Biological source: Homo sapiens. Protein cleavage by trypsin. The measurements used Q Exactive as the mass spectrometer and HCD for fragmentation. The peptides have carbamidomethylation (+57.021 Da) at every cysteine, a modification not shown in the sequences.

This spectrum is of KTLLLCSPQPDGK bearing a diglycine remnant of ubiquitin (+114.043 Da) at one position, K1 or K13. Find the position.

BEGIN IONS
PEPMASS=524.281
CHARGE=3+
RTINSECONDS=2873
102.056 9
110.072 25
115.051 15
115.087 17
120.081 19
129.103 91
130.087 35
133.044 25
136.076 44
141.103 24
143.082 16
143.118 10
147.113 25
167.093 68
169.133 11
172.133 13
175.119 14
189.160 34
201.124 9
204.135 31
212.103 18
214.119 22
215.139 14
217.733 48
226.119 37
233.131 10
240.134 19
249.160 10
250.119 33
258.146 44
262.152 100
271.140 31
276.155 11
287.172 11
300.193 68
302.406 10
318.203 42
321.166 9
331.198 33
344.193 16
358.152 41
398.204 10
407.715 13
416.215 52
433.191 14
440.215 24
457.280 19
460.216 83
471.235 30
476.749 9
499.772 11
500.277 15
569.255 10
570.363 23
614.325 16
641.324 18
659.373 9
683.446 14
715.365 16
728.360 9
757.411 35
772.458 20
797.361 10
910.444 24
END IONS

The modified residue is K1: K[GG]TLLLCSPQPDGK. K1 accounts for y1 at 147.113, y2 at 204.135 and y4 at 416.215, which K13 cannot do.

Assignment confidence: 99%
Annotation: 129.10: y1-H2O; 130.09: y1-NH3; 133.04: imm(C(cam)); 147.11: y1; 204.14: y2; 321.17: y6 2+; 344.19: b2; 398.20: y4-H2O; 416.22: y4; 457.28: b3; 570.36: b4; 614.33: y11 2+; 641.32: y6; 683.45: b5; 728.36: y7